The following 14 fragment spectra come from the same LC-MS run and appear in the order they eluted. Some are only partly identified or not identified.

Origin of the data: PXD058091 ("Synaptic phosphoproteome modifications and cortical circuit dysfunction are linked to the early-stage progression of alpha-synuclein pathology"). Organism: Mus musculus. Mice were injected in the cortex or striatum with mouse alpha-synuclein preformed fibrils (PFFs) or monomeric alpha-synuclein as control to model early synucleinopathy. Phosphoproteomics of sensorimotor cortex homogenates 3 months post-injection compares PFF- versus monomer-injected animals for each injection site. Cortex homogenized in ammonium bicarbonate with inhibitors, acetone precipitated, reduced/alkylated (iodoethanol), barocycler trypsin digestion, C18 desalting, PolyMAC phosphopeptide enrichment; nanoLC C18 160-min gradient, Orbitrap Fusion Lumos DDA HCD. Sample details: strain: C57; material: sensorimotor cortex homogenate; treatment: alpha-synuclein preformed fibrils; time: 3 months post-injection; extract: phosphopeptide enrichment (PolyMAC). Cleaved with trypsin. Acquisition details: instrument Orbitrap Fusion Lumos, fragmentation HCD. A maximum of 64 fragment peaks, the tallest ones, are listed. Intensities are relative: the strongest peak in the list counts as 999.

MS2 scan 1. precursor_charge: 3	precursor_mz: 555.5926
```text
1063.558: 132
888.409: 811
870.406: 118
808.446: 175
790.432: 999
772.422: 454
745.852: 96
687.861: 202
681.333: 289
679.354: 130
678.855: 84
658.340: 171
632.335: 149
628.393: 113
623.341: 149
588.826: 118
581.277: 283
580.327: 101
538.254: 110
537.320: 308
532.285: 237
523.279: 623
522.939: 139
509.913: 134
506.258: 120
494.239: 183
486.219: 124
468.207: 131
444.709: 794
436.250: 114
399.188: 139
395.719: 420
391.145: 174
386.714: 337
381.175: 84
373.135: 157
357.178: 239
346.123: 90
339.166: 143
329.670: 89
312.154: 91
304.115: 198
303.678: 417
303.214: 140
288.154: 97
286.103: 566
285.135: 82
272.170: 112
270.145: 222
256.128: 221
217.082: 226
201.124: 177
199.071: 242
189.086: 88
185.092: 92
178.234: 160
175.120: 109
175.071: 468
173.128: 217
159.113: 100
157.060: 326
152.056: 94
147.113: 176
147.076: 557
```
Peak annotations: 147.076 is a2, 147.113 is y1, 157.060 is b2-18, 173.128 is int SL-28, 175.071 is b2, 185.092 is int PS, 189.086 is int SE-28, 199.071 is int SE-18, 201.124 is int SL, 217.082 is int SE, 270.145 is int SLS-18, 286.103 is b3-18, 288.154 is int SLS, 303.214 is y2, 303.678 is y5-98(2+), 304.115 is b3, 373.135 is b4-18, 391.145 is b4, 395.719 is y7-98(2+), 444.709 is y7(2+), 486.219 is b5-18, 494.239 is y8(2+), 522.939 is precursor-98(3+), 532.285 is y10-98(2+), 537.320 is y4, 581.277 is y10(2+), 588.826 is y11-98(2+), 681.333 is y12(2+), 745.852 is y13(2+), 790.432 is y7-98, 870.406 is y7-18, 888.409 is y7, 1063.558 is y10-98
Candidate: SSESLSSVPSS[+79.9663]PHRK (probable)

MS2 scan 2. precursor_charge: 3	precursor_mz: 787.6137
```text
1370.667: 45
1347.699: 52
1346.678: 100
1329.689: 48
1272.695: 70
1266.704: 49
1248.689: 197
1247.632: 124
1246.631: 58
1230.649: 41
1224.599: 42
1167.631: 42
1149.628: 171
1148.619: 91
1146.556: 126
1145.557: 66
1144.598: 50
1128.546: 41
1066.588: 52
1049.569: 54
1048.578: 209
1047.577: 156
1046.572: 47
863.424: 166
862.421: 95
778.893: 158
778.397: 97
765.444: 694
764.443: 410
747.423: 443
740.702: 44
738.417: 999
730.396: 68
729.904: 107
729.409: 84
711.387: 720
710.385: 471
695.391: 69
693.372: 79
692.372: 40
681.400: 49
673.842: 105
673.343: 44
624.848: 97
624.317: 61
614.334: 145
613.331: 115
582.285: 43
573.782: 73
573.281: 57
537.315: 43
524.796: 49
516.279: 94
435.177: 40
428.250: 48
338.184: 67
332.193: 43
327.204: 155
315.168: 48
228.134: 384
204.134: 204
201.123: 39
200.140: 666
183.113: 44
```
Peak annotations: 338.184 is y2
Candidate: QKFHDSEGDDT[+79.9663]EET[+79.9663]EDYR (outside chance); alternatively QKFHDS[+79.9663]EGDDT[+79.9663]EETEDYR (outside chance); alternatively QKFHDS[+79.9663]EGDDTEET[+79.9663]EDYR (outside chance); alternatively QKFHDSEGDDTEET[+79.9663]EDY[+79.9663]R (outside chance)
The fragments leave the site open.

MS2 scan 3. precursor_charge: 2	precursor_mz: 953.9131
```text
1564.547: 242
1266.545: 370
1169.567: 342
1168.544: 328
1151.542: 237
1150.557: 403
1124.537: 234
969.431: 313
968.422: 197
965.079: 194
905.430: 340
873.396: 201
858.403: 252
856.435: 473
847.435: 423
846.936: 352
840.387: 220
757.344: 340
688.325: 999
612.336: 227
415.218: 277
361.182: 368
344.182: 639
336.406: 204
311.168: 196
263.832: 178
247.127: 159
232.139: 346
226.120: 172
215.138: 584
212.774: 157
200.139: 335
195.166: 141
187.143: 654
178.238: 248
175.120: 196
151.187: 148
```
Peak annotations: 175.120 is y1, 187.143 is a2, 200.139 is int AK, 215.138 is b2, 232.139 is y2, 344.182 is b3, 361.182 is y3, 415.218 is b4, 612.336 is b6-98, 688.325 is y6, 757.344 is y7-98, 1266.545 is y11-98
Candidate: TLEAKS[+79.9663]IQTS[+79.9663]PTEEGR (probable)

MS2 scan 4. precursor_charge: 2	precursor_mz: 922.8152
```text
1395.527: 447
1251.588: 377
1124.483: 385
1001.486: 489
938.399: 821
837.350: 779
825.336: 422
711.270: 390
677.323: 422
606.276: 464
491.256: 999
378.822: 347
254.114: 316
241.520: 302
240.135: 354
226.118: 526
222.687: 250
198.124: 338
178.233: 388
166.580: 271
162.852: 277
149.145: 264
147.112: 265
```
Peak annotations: 254.114 is b3-98, 491.256 is y5, 606.276 is y6, 677.323 is y7, 837.350 is y8, 938.399 is y9, 1124.483 is y10
Candidate: S[+79.9663]PSS[+79.9663]DSWTC[+57.0215]ADASTGR (uncertain); alternatively S[+79.9663]PSSDS[+79.9663]WTC[+57.0215]ADASTGR (outside chance); alternatively SPS[+79.9663]S[+79.9663]DSWTC[+57.0215]ADASTGR (outside chance)
The fragments leave the site open.

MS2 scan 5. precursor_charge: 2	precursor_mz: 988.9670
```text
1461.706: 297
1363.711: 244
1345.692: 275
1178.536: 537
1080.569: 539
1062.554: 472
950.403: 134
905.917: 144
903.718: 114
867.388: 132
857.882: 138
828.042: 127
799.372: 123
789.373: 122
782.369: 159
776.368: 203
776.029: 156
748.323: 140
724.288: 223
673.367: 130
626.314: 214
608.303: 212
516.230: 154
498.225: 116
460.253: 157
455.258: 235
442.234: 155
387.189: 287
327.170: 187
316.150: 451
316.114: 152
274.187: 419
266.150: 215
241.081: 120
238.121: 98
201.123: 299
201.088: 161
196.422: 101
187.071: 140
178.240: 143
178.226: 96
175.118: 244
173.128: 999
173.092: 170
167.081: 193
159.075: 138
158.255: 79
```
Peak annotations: 159.075 is int SA, 173.092 is int AE-28, 173.128 is a2, 187.071 is int DA, 201.088 is int AE, 201.123 is b2, 316.114 is int DAE, 316.150 is b3, 387.189 is b4, 442.234 is y4-98, 455.258 is int PSAAK, 498.225 is b5-18, 516.230 is b5, 626.314 is y6-98, 724.288 is y6, 799.372 is b8, 1080.569 is y11-98, 1178.536 is y11, 1363.711 is y14-98, 1461.706 is y14
Candidate: SLDAEPSVPSAAKPSS[+79.9663]PEK (favoured); alternatively SLDAEPSVPSAAKPS[+79.9663]SPEK (outside chance)
The fragments leave the site open.

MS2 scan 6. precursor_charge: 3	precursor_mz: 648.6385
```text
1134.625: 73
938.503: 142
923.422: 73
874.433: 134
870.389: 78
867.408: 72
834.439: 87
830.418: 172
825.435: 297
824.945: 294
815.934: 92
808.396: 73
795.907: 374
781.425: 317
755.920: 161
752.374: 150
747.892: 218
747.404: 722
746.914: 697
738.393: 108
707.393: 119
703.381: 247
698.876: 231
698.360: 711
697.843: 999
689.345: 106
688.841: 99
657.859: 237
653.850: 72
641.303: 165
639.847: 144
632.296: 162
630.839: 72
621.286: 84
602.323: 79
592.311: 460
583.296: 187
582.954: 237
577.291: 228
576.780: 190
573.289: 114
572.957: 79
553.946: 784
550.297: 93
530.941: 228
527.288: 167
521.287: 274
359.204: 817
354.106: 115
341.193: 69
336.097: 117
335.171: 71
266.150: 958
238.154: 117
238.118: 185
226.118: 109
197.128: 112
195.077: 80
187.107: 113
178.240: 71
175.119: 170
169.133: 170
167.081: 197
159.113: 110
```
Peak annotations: 159.113 is a2, 175.119 is y1, 187.107 is b2, 336.097 is b3-18, 341.193 is y3-18, 354.106 is b3, 359.204 is y3, 530.941 is y13(3+), 576.780 is y9(2+), 592.311 is y10-98(2+), 632.296 is y10-18(2+), 641.303 is y10(2+), 688.841 is y11-18(2+), 689.345 is y11-18(2+)+i, 697.843 is y11(2+), 746.914 is y13-98(2+), 795.907 is y13(2+), 830.418 is y14-98(2+), 870.389 is y14-18(2+)
Candidate: VSS[+79.9663]PVLETVQQRT[+79.9663]PSR (favoured); alternatively VSS[+79.9663]PVLET[+79.9663]VQQRTPSR (outside chance)
The fragments leave the site open.

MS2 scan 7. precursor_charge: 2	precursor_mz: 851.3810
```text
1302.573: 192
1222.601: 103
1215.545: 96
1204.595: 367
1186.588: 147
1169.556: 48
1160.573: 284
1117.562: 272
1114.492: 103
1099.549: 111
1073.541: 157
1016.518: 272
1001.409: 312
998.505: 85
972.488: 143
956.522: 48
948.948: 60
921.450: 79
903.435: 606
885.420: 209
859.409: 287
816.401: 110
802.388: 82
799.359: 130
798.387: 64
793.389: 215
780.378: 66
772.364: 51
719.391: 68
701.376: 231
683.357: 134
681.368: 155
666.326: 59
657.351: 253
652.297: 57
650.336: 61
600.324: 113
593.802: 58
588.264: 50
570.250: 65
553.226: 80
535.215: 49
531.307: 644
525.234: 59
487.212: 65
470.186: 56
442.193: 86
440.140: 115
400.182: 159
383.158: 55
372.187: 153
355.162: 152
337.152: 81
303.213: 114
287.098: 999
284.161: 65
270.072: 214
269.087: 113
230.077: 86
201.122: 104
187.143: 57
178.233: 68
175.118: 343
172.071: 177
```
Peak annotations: 172.071 is b2, 175.118 is y1, 201.122 is int LS, 230.077 is int ND, 269.087 is b3-18, 270.072 is b3-17, 287.098 is b3, 303.213 is y2, 372.187 is a4, 383.158 is b4-17, 400.182 is b4, 470.186 is b5-17, 487.212 is b5, 531.307 is y4, 570.250 is b6-18, 588.264 is b6, 600.324 is y5-98, 701.376 is y6-98, 799.359 is y6, 802.388 is precursor-98(2+), 816.401 is y7-98, 903.435 is y8-98, 1001.409 is y8, 1016.518 is y9-98, 1114.492 is y9, 1117.562 is y10-98, 1204.595 is y11-98, 1215.545 is y10, 1302.573 is y11
Candidate: GNDLSTISDTS[+79.9663]PMKR (secure)

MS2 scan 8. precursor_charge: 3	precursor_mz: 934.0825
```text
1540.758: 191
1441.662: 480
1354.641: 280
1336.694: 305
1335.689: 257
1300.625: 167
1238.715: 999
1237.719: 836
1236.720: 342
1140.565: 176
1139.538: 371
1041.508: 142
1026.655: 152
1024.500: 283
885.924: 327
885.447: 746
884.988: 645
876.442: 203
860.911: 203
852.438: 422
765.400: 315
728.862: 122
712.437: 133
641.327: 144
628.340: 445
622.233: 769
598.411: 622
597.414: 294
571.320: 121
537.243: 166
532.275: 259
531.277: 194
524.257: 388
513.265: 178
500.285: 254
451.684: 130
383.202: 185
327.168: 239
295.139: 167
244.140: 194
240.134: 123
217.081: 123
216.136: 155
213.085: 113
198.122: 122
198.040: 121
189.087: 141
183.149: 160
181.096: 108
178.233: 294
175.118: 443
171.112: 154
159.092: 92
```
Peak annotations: 175.118 is y1, 244.140 is b2, 383.202 is y7(2+), 500.285 is y4, 571.320 is y5, 622.233 is b5-98, 628.340 is y6, 765.400 is y7, 852.438 is y8, 1024.500 is y10, 1139.538 is y11, 1354.641 is y13, 1441.662 is y14, 1540.758 is y15
Candidate: SRS[+79.9663]QT[+79.9663]PLSTAAVSSQDTASHGAPLDR (favoured); alternatively S[+79.9663]RSQT[+79.9663]PLSTAAVSSQDTASHGAPLDR (outside chance)
The fragments leave the site open.

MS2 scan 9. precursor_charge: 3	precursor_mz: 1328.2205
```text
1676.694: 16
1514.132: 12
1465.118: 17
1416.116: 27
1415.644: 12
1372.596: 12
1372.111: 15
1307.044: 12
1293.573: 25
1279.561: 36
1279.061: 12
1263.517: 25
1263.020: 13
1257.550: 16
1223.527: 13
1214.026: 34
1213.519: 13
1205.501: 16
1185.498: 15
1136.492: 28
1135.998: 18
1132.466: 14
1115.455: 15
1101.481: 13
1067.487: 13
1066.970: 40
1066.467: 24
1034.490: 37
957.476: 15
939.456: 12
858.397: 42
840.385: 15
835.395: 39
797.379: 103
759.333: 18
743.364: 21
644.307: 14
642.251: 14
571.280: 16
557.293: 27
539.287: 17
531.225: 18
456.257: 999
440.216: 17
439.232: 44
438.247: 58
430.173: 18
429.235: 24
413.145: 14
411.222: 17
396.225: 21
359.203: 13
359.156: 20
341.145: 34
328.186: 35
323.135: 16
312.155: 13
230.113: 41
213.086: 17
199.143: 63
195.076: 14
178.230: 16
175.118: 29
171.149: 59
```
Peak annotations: 171.149 is a2, 175.118 is y1, 199.143 is b2, 213.086 is int DP, 230.113 is int TQ, 328.186 is b3, 341.145 is int ETQ-18, 359.156 is int ETQ, 359.203 is y3, 411.222 is b4-18, 429.235 is b4, 430.173 is int QWD, 438.247 is y4-18, 439.232 is y4-17, 456.257 is y4, 539.287 is b5-18, 557.293 is b5, 571.280 is y5, 743.364 is b6, 797.379 is y7, 840.385 is b7-18, 858.397 is b7, 939.456 is b8-18, 957.476 is b8, 1034.490 is y10-98, 1066.467 is y19-98(2+), 1066.970 is y19-98(2+)+i, 1115.455 is y19(2+), 1132.466 is y10, 1263.020 is y22-98(2+), 1263.517 is y22-98(2+)+i, 1514.132 is y28-98(2+)
Candidate: VVETQWDVSSAASPES[+79.9663]PEEC[+57.0215]ARPEEPAS[+79.9663]PEDPPSR (favoured); alternatively VVETQWDVSSAAS[+79.9663]PESPEEC[+57.0215]ARPEEPAS[+79.9663]PEDPPSR (outside chance); alternatively VVETQWDVS[+79.9663]SAASPESPEEC[+57.0215]ARPEEPAS[+79.9663]PEDPPSR (outside chance); alternatively VVETQWDVSS[+79.9663]AASPESPEEC[+57.0215]ARPEEPAS[+79.9663]PEDPPSR (outside chance)
The fragments leave the site open.

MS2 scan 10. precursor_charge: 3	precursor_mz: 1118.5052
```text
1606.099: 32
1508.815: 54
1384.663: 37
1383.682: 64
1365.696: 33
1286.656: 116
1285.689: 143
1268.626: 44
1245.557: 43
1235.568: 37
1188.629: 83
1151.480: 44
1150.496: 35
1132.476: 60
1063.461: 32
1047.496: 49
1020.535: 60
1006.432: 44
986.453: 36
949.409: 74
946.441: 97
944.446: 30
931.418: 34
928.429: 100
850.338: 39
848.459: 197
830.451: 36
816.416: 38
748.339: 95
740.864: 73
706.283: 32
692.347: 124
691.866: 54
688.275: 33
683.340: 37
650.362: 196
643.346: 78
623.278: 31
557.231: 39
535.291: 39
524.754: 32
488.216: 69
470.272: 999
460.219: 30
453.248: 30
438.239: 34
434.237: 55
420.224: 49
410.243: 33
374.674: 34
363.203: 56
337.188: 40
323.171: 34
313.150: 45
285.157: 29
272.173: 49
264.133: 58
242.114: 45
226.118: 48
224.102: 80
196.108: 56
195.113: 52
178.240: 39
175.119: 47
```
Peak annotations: 175.119 is y1, 195.113 is int PP, 224.102 is b3-18, 226.118 is int PGA, 242.114 is b3, 285.157 is a4, 313.150 is b4, 337.188 is int PPAA, 363.203 is int PPPA, 374.674 is y6(2+), 434.237 is int PPPAA, 453.248 is y4-17, 460.219 is b5, 470.272 is y4, 488.216 is int PGAFD, 535.291 is int PPPAAT, 557.231 is b6-18, 643.346 is y13-98(2+), 650.362 is y6-98, 683.340 is y13-18(2+), 688.275 is b7-18, 691.866 is y14-98(2+), 692.347 is y13(2+), 706.283 is b7, 740.864 is y14(2+), 748.339 is y6, 848.459 is y8-98, 850.338 is b9, 928.429 is y8-18, 946.441 is y8, 949.409 is b10, 1006.432 is b11, 1020.535 is y10-98, 1047.496 is y9, 1063.461 is b12, 1132.476 is b13-18, 1150.496 is b13, 1188.629 is y12-98, 1245.557 is b14-18, 1285.689 is y13-98, 1383.682 is y13
Candidate: SPGAFDMSGVGGSLAESVGS[+79.9663]PPPAATPTPT[+79.9663]PPTR (uncertain); alternatively SPGAFDMSGVGGSLAES[+79.9663]VGSPPPAATPTPT[+79.9663]PPTR (outside chance); alternatively SPGAFDMSGVGGS[+79.9663]LAESVGSPPPAATPTPT[+79.9663]PPTR (outside chance)
The fragments leave the site open.

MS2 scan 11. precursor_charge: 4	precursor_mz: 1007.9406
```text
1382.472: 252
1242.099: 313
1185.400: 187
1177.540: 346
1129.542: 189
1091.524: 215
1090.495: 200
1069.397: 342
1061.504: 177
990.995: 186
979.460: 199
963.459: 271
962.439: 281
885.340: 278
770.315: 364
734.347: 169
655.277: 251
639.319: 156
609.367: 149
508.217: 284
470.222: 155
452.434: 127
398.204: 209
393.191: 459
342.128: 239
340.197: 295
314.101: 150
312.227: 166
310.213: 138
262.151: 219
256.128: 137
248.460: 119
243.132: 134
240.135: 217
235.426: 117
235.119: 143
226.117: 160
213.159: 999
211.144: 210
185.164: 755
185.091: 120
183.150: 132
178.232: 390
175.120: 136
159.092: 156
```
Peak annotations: 175.120 is y1, 185.164 is a2, 213.159 is b2, 262.151 is y2, 310.213 is int PLV, 312.227 is b3, 340.197 is int PNK, 342.128 is int PDE, 393.191 is y3, 470.222 is int PDEK, 508.217 is y4, 655.277 is y5, 770.315 is y6, 885.340 is y7, 1069.397 is y9-98
Candidate: LVVPNKGYSSLDQS[+79.9663]PDEKPLVALDTDS[+79.9663]DDDFDMSR (uncertain); alternatively LVVPNKGYS[+79.9663]SLDQSPDEKPLVALDTDS[+79.9663]DDDFDMSR (outside chance); alternatively LVVPNKGYSS[+79.9663]LDQSPDEKPLVALDTDS[+79.9663]DDDFDMSR (outside chance)
The fragments leave the site open.

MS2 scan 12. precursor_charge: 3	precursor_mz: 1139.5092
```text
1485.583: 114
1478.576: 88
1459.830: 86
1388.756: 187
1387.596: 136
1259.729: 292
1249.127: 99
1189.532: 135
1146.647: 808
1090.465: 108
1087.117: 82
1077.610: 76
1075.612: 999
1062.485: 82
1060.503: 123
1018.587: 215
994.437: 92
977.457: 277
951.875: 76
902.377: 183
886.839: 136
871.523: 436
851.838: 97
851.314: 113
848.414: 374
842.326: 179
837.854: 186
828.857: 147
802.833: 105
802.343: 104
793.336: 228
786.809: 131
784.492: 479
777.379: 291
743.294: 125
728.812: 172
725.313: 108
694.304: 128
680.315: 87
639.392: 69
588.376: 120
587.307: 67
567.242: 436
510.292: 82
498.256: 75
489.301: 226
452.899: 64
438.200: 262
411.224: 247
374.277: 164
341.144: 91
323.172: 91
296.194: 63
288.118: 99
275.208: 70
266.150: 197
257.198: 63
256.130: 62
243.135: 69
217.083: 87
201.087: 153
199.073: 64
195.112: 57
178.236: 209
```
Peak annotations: 195.112 is int PP, 201.087 is int AE, 243.135 is int EL, 256.130 is b3, 257.198 is y2-18, 266.150 is int APP, 275.208 is y2, 296.194 is int PVV, 323.172 is int PPAG, 341.144 is int PAGD, 374.277 is y3, 411.224 is int EPLA, 438.200 is int PPAGD, 489.301 is y4, 510.292 is int PVVDV, 567.242 is int PPAGDE, 588.376 is y5, 725.313 is b8, 784.492 is y7, 871.523 is y8, 977.457 is y18-98(2+), 1018.587 is y9, 1075.612 is y10, 1146.647 is y11, 1259.729 is y12, 1388.756 is y13, 1459.830 is y14
Candidate: SAPPAGDEPLAETES[+79.9663]ES[+79.9663]EAELAGFSPVVDVKK (favoured); alternatively SAPPAGDEPLAET[+79.9663]ES[+79.9663]ESEAELAGFSPVVDVKK (outside chance); alternatively SAPPAGDEPLAET[+79.9663]ESES[+79.9663]EAELAGFSPVVDVKK (outside chance)
The fragments leave the site open.

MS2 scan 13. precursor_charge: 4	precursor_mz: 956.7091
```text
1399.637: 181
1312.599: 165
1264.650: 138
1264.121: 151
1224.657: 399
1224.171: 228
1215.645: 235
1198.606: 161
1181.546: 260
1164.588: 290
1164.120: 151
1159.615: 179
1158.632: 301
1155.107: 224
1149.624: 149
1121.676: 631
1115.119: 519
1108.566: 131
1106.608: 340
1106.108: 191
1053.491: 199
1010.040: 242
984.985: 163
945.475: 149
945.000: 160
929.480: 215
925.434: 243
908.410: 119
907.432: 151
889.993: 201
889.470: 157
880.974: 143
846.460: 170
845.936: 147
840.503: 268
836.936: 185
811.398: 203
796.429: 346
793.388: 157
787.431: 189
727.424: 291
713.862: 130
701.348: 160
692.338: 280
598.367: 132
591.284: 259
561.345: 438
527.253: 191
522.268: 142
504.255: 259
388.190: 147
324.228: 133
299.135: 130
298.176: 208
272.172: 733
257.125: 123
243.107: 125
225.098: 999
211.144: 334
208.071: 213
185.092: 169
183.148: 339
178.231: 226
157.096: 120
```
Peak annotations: 157.096 is int VG, 183.148 is int PI-28, 185.092 is int PS, 211.144 is int PI, 225.098 is b2, 243.107 is int NQ, 257.125 is int QQ, 272.172 is y2, 298.176 is int PSL, 324.228 is int PII, 504.255 is b5-18, 522.268 is b5, 527.253 is b10(2+), 561.345 is y10(2+), 591.284 is b11(2+), 692.338 is b7-18, 727.424 is y6, 793.388 is b8-18, 811.398 is b8, 840.503 is y7, 907.432 is b9-18, 908.410 is b9-17, 925.434 is b9, 1053.491 is b10, 1121.676 is y10, 1164.120 is y22-98(2+), 1164.588 is y21(2+), 1181.546 is b11, 1312.599 is b12, 1399.637 is b13
Candidate: SHPSLSTTNQQMSPIIQS[+79.9663]VGSTSSS[+79.9663]PALLGIREPR (outside chance); alternatively SHPSLSTTNQQMSPIIQSVGS[+79.9663]TSSS[+79.9663]PALLGIREPR (outside chance); alternatively SHPSLSTTNQQMSPIIQS[+79.9663]VGS[+79.9663]TSSSPALLGIREPR (outside chance); alternatively SHPSLSTTNQQMSPIIQS[+79.9663]VGSTS[+79.9663]SSPALLGIREPR (outside chance)
The fragments leave the site open.

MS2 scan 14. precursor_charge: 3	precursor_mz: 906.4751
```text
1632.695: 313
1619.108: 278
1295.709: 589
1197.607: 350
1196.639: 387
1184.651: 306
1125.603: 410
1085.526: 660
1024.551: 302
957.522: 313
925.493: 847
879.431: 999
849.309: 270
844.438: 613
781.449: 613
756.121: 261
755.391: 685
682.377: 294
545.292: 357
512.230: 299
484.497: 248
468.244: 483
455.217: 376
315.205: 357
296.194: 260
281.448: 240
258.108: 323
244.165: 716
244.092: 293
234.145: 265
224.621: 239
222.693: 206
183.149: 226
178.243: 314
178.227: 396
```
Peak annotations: 244.165 is y2, 315.205 is y3, 545.292 is y5, 781.449 is b8-98, 844.438 is y8, 879.431 is b8, 957.522 is y9, 1184.651 is y11
Candidate: KLSNGS[+79.9663]IVPLEDSLNLIEVATEAPK (uncertain); alternatively KLS[+79.9663]NGSIVPLEDSLNLIEVATEAPK (outside chance)
The fragments leave the site open.